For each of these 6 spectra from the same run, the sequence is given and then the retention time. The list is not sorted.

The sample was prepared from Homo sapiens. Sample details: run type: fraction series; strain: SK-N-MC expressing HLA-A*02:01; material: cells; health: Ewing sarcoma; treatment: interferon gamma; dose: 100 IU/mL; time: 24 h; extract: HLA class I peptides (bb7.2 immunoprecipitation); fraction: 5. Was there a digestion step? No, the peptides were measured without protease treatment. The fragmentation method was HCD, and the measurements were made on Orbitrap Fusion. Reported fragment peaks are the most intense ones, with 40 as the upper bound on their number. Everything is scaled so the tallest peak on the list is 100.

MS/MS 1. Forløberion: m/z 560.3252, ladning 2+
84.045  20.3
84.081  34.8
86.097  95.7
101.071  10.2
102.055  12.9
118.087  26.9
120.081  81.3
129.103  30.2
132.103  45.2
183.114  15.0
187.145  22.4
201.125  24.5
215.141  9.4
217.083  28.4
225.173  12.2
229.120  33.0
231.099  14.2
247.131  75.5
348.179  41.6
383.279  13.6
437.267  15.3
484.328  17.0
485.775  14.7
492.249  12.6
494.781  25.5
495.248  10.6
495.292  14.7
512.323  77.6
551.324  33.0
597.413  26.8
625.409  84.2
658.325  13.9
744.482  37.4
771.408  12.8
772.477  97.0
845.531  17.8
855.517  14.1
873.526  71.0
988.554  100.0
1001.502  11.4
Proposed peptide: RLLELFTDL
Posterior probability: 0.99
Assignments: y_1+ = 132.103 | y_2+ = 247.131 | y_3+ = 348.179 | y_4+ = 495.248 | b_3+ = 383.279 | b_4+ = 512.323 | b_5+ = 625.409 | b_6+ = 772.477 | b_7+ = 873.526 | b_7++ = 437.267 | b_8+ = 988.554 | b_8++ = 494.781 | y_2-H2O+ = 229.120 | b_4-NH3+ = 495.292 | b_7-H2O+ = 855.517 | b_8-H2O++ = 485.775 | a_4+ = 484.328 | a_5+ = 597.413 | a_6+ = 744.482 | a_7+ = 845.531 | prec-H2O++ = 551.324 | int(TD) = 217.083 | imm(E-H2O) = 84.045 | imm(L/I) = 86.097 | imm(E) = 102.055 | imm(F) = 120.081
RT (min): 102.2

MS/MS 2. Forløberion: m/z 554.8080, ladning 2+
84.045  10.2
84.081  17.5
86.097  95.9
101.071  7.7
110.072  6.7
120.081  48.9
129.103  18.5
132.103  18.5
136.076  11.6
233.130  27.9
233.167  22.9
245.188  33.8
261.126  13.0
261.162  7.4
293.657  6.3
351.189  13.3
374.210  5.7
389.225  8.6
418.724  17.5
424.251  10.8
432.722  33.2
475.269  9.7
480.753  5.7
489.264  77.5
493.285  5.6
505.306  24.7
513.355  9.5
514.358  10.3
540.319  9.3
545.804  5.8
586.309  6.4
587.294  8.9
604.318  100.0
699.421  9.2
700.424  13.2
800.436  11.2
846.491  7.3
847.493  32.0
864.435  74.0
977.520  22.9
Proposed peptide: KM[+15.9949]LSQPYLL
Posterior probability: 0.99
Assignments: y_1+ = 132.103 | y_2+ = 245.188 | y_4+ = 505.306 | b_3+ = 389.225 | b_5+ = 604.318 | b_6++ = 351.189 | b_7+ = 864.435 | b_7++ = 432.722 | b_8+ = 977.520 | b_8++ = 489.264 | b_5-CH4SO+ = 540.319 | b_5-H2O+ = 586.309 | b_5-NH3+ = 587.294 | b_5-H2O++ = 293.657 | b_7-CH4SO+ = 800.436 | b_8-NH3++ = 480.753 | prec-H2O++ = 545.804 | int(M[+15.9949]L) = 261.126 | int(PYL) = 374.210 | imm(Q-NH3) = 84.045 | imm(K-NH3) = 84.081 | imm(L/I) = 86.097 | imm(Q) = 101.071 | imm(Y) = 136.076
RT (min): 60.5

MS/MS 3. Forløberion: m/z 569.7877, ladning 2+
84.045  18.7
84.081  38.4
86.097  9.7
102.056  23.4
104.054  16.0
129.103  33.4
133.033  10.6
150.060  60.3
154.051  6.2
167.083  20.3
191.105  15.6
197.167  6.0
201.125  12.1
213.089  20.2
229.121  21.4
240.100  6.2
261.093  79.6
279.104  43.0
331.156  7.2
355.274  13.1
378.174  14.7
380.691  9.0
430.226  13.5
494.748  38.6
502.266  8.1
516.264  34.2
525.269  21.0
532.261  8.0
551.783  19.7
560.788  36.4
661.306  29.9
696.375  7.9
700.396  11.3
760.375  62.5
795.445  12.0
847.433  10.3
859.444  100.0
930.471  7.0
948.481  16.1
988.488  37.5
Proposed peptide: KLIDTEM[+15.9949]TTA
Posterior probability: 0.99
Assignments: y_2+ = 191.105 | b_3+ = 355.274 | b_6+ = 700.396 | b_7+ = 847.433 | b_8+ = 948.481 | b_9++ = 525.269 | b_8-H2O+ = 930.471 | b_9-H2O++ = 516.264 | prec-H2O++ = 560.788 | imm(E-H2O) = 84.045 | imm(K-NH3) = 84.081 | imm(L/I) = 86.097 | imm(E) = 102.056 | imm(M) = 104.054
Likely co-fragmented peptide: KM[+15.9949]QQEVVEM, charge 2, m/z 569.27; its peaks: y_1+ = 150.060 | y_2+ = 279.104 | y_3+ = 378.174 | b_4+ = 532.261 | b_5+ = 661.306 | b_6+ = 760.375 | b_7+ = 859.444 | b_8+ = 988.488
RT (min): 35.5

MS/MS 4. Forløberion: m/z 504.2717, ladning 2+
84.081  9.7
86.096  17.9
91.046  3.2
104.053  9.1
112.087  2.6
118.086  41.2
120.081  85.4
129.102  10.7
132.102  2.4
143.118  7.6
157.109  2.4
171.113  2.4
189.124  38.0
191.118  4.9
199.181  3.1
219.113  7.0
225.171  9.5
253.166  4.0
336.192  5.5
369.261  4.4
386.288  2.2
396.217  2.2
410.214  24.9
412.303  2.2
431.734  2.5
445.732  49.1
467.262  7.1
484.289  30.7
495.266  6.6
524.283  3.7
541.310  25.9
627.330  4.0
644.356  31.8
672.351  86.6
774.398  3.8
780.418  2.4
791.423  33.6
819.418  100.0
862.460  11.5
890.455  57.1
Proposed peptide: RIVDGMFAV
Posterior probability: 0.99
Assignments: y_1+ = 118.086 | y_2+ = 189.124 | y_3+ = 336.192 | b_3+ = 369.261 | b_4+ = 484.289 | b_5+ = 541.310 | b_6+ = 672.351 | b_7+ = 819.418 | b_7++ = 410.214 | b_8+ = 890.455 | b_8++ = 445.732 | y_2-H2O+ = 171.113 | b_2-NH3+ = 253.166 | b_4-NH3+ = 467.262 | b_5-NH3+ = 524.283 | a_6+ = 644.356 | a_7+ = 791.423 | a_8+ = 862.460 | prec-H2O++ = 495.266 | int(FA-CO) = 191.118 | int(FA) = 219.113 | imm(L/I) = 86.096 | imm(M) = 104.053 | imm(R-NH3) = 112.087 | imm(F) = 120.081
RT (min): 73.6

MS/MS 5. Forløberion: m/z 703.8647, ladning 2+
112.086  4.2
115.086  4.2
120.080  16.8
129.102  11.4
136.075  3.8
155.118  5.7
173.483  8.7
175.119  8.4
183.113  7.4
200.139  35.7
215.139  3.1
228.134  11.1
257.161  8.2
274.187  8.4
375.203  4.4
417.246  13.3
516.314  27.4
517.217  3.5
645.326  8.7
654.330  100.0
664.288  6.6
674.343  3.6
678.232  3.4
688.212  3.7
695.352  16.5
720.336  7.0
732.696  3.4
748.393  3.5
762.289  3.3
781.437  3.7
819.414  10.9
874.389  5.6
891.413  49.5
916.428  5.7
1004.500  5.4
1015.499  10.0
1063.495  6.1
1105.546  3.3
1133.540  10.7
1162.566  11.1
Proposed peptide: NLFGRGMDIERV
Posterior probability: 0.99
Assignments: y_2+ = 274.187 | y_4+ = 516.314 | b_2+ = 228.134 | b_3+ = 375.203 | b_8+ = 891.413 | b_9+ = 1004.500 | b_10+ = 1133.540 | b_11++ = 645.326 | y_2-NH3+ = 257.161 | y_9-NH3+ = 1015.499 | y_10-NH3+ = 1162.566 | b_8-NH3+ = 874.389 | a_2+ = 200.139 | a_10+ = 1105.546 | prec-NH3++ = 695.352 | imm(R-NH3) = 112.086 | imm(F) = 120.080
RT (min): 65.8

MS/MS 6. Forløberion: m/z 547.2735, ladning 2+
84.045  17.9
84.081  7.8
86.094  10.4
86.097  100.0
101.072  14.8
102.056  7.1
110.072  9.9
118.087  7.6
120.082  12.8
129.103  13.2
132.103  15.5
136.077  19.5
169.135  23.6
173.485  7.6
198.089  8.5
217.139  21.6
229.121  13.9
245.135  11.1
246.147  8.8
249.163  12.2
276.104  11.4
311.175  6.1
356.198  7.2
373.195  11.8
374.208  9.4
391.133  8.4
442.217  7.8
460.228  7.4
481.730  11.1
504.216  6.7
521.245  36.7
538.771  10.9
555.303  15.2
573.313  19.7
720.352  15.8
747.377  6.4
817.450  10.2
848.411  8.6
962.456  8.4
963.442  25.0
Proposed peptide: IMQSIM[+15.9949]QNL
Posterior probability: 0.99
Assignments: y_1+ = 132.103 | y_2+ = 246.147 | y_3+ = 374.208 | y_4+ = 521.245 | b_2+ = 245.135 | b_3+ = 373.195 | b_4+ = 460.228 | b_5+ = 573.313 | b_6+ = 720.352 | b_7+ = 848.411 | b_8+ = 962.456 | y_2-NH3+ = 229.121 | y_3-H2O+ = 356.198 | y_4-NH3+ = 504.216 | y_8-NH3+ = 963.442 | b_4-H2O+ = 442.217 | b_5-H2O+ = 555.303 | a_2+ = 217.139 | prec-NH3++ = 538.771 | int(M[+15.9949]Q) = 276.104 | imm(Q-NH3) = 84.045 | imm(L/I) = 86.097 | imm(Q) = 101.072
RT (min): 62.4